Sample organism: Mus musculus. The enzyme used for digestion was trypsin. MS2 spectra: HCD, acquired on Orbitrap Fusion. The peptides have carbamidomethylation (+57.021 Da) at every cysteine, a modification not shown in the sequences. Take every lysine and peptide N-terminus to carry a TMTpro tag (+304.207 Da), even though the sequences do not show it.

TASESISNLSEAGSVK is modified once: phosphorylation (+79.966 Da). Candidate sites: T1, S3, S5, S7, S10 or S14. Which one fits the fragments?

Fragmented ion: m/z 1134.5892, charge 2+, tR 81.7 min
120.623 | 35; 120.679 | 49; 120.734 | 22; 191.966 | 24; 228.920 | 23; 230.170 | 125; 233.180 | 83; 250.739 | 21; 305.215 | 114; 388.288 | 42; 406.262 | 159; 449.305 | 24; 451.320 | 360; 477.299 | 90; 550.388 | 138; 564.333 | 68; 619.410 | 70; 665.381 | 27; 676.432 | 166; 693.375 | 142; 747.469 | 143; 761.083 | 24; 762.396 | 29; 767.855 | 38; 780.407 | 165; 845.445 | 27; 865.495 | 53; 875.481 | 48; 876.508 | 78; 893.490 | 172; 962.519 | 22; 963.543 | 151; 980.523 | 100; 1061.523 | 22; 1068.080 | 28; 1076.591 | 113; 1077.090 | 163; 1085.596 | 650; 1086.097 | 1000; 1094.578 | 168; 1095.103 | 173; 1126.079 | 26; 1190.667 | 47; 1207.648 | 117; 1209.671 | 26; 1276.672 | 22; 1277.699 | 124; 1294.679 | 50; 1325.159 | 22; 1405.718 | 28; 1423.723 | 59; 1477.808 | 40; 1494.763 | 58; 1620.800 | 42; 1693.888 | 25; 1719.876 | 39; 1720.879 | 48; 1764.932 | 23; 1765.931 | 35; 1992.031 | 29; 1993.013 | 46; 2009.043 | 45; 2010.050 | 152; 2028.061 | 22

Fits S14, not S10: b10 at 1294.679, b11 at 1423.723 and b12 at 1494.763. The ion evidence from b7 at 980.523, b9 at 1207.648 and b11 at 1423.723 matches a modified S14 and not a modification on S7. The ions b5 at 780.407, b6 at 893.490 and b9 at 1207.648 fit S14 and not S5. TASESISNLSEAGS(+79.97)VK, modified at S14.

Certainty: 99%
Labelled peaks:
305.22 → tag ion
406.26 → b1
449.31 → a2
451.32 → y1
477.30 → b2
550.39 → y2
564.33 → b3
619.41 → y3-H3PO4
665.38 → a4
676.43 → y4-H3PO4
693.38 → b4
747.47 → y5-H3PO4
762.40 → b5-H2O
780.41 → b5
845.45 → y5
865.50 → a6
875.48 → b6-H2O
876.51 → y6-H3PO4
893.49 → b6
962.52 → b7-H2O
963.54 → y7-H3PO4
980.52 → b7
1061.52 → y7
1085.60 → precursor-H3PO4++
1086.10 → precursor-H3PO4++ isotope
1126.08 → precursor-NH3++
1190.67 → y9-H3PO4
1207.65 → b9
1276.67 → b10-H2O
1277.70 → y10-H3PO4
1294.68 → b10
1405.72 → b11-H2O
1423.72 → b11
1477.81 → y12-H3PO4
1494.76 → b12
1620.80 → b14-H3PO4
1693.89 → y14-H3PO4
1719.88 → b15-H3PO4
1720.88 → b15-H3PO4 isotope
1764.93 → y15-H3PO4
1765.93 → y15-H3PO4 isotope